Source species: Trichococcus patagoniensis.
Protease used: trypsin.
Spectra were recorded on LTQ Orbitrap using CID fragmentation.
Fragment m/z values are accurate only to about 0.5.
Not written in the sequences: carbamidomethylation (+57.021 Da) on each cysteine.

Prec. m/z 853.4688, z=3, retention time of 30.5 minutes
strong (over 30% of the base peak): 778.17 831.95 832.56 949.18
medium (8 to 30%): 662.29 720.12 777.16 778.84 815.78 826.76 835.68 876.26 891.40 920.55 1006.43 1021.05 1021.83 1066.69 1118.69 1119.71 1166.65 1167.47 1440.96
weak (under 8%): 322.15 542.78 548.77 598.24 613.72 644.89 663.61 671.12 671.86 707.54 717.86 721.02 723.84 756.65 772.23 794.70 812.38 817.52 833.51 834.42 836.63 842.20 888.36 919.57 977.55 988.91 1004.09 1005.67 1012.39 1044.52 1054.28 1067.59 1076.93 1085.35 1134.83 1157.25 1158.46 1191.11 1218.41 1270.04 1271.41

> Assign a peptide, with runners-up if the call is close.
#1 ILYQSDKPVILAVNKVDNPEM[Oxidation]R | confident

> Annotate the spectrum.
322.15 (y2), 662.29 (y5), 777.16 (y6), 876.26 (y7), 1118.69 (y9), 644.89 (y11++), 977.55 (y17++), 1021.05 (y18++), 1166.65 (y20++), 815.78 (y21+++), 720.12 (b6), 1044.52 (b9), 1440.96 (b13), 842.20 (b15++), 891.40 (b16++), 949.18 (b17++), 1006.43 (b18++), 778.17 (b14++ or y20+++), 1119.71 (y9 isotope)

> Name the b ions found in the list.
b6, b9, b13, b15, b16, b17 and b18.

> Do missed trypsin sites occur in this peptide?
The peptide has 1, after K15.

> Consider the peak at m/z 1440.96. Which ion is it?
The peak at m/z 1440.96 is the ion b13, which here means the first 13 residues (ILYQSDKPVILAV), charge 1+.

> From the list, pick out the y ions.
y2, y5, y6, y7, y9, y11, y17, y18, y20 and y21.